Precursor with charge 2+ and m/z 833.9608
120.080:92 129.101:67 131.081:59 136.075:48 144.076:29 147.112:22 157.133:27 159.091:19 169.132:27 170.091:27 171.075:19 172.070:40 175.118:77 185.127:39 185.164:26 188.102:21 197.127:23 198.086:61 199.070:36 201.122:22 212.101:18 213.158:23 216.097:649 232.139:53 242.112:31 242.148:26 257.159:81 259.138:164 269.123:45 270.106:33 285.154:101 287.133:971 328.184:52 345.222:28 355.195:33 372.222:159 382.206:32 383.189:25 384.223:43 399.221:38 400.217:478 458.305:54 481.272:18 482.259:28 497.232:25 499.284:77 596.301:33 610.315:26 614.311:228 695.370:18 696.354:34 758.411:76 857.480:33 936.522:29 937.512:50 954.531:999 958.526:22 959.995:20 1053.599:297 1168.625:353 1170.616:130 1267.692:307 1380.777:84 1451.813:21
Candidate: (cam)-TGAIVDVPVGNELLGR
Probability correct: 0.45
Competing matches: other (prob. 0.55)
Labelled peaks:
120.080 92 none
129.101 67 none
131.081 59 a1
136.075 48 none
144.076 29 internal-GN-CO
147.112 22 none
157.133 27 internal-AI-CO
159.091 19 none
169.132 27 internal-VP-CO
170.091 27 none
171.075 19 none
172.070 40 internal-GN
175.118 77 y1
185.127 39 internal-AI
185.164 26 internal-IV-CO
188.102 21 a2
197.127 23 internal-VP
198.086 61 b2-H2O
199.070 36 none
201.122 22 none
212.101 18 none
213.158 23 internal-IV
216.097 649 b2
232.139 53 y2
242.112 31 none
242.148 26 internal-GAI
257.159 81 none
259.138 164 a3
269.123 45 b3-H2O
270.106 33 none
285.154 101 none
287.133 971 b3
328.184 52 internal-IVD
345.222 28 y3
355.195 33 none
372.222 159 a4
382.206 32 b4-H2O
383.189 25 none
384.223 43 none
399.221 38 internal-AIVD
400.217 478 b4
458.305 54 y4
481.272 18 b5-H2O
482.259 28 none
497.232 25 internal-PVGNE
499.284 77 b5
596.301 33 b6-H2O
610.315 26 internal-PVGNEL
614.311 228 b6
695.370 18 b7-H2O
696.354 34 none
758.411 76 y7
857.480 33 y8
936.522 29 y9-H2O
937.512 50 y9-NH3
954.531 999 y9
958.526 22 none
959.995 20 none
1053.599 297 y10
1168.625 353 y11
1170.616 130 none
1267.692 307 y12
1380.777 84 y13
1451.813 21 y14

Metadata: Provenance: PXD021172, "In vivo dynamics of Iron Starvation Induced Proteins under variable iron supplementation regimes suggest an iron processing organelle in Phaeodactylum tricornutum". The material is from Phaeodactylum tricornutum. Experimental condition: material: cells. Protein cleavage by trypsin. Source instrument: Q Exactive Plus.